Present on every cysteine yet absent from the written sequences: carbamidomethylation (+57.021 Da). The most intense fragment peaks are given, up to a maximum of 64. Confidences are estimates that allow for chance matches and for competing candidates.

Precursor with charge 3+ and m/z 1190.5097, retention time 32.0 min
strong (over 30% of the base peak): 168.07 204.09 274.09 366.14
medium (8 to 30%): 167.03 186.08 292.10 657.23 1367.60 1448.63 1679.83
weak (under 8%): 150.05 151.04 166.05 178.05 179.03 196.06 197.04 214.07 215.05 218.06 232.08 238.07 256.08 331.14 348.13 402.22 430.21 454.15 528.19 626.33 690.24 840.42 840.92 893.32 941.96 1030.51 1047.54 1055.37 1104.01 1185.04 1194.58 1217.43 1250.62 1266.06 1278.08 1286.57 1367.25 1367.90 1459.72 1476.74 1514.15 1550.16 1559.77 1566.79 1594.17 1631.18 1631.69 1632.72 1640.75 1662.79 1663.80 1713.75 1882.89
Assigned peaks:
y9: 1047.54
b2: 218.06
b3: 331.14
b4: 430.21
b6: 626.33
y9-NH3: 1030.51
a4: 402.22
oxonium HexNAc-2H2O: 168.07
oxonium HexNAc-H2O: 186.08
oxonium HexNAc: 204.09
oxonium HexHexNAc: 366.14
oxonium Hex2HexNAc: 528.19
Y1²⁺: 840.42
Y2²⁺: 941.96
Y4²⁺: 1104.01
Y5²⁺: 1185.04
Y0: 1476.74
Y1: 1679.83
Y2: 1882.89
Y1²⁺ M+1: 840.92
Best match: CGLVPVLAENYNK, glycosylated (about 2093 Da of glycan, composition uncertain)
Certainty: probable, 90%
Other contenders: -
Measured neutral mass: 3568.507 Da

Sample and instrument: Conditions of this sample: material: plasma. Digest: trypsin. Fragmentation was carried out by HCD.